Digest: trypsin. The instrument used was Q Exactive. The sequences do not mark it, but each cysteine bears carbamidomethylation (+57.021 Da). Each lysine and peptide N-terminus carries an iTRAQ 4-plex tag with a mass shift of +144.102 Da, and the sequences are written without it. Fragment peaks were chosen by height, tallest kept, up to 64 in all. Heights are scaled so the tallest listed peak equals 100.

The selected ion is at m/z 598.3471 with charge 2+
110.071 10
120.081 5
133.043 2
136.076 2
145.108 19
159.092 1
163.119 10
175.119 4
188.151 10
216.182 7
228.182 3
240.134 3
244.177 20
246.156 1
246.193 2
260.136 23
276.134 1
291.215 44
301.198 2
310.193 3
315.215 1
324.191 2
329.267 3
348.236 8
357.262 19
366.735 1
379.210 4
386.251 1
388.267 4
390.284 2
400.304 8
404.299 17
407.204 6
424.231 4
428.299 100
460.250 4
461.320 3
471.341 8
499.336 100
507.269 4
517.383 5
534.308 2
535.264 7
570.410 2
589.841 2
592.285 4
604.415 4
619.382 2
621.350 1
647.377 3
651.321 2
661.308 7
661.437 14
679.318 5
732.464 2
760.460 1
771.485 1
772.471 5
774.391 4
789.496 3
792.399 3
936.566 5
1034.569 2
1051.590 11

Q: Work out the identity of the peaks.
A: 291.215 is y1 | 260.136 is b1 | 145.108 is cleaved tag | 404.299 is y2 | 661.437 is y5 | 661.308 is b5-H2O | 535.264 is b3 | 407.204 is b2 | 679.318 is b5 | 517.383 is y3 | 936.566 is y7 | 772.471 is y6-NH3 | 120.081 is immonium F | 604.415 is y4 | 507.269 is a3 | 774.391 is b6-H2O | 592.285 is b4 | 379.210 is a2 | 789.496 is y6 | 792.399 is b6 | 589.841 is precursor-NH3 2+ | 651.321 is a5 | 771.485 is y6-H2O

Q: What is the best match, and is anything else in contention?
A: DFQGSLIK
Match probability: 99%

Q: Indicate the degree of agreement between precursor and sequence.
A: A theoretical m/z of 598.3499 puts the error at -4.6 ppm.

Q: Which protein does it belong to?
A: Zonadhesin (Zan, O88799), residues 4686 to 4693; it is shared, with other genes numbering 1.

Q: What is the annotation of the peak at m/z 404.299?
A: m/z 404.299 is due to y2, that is, the last 2 residues (IK), charge 1+.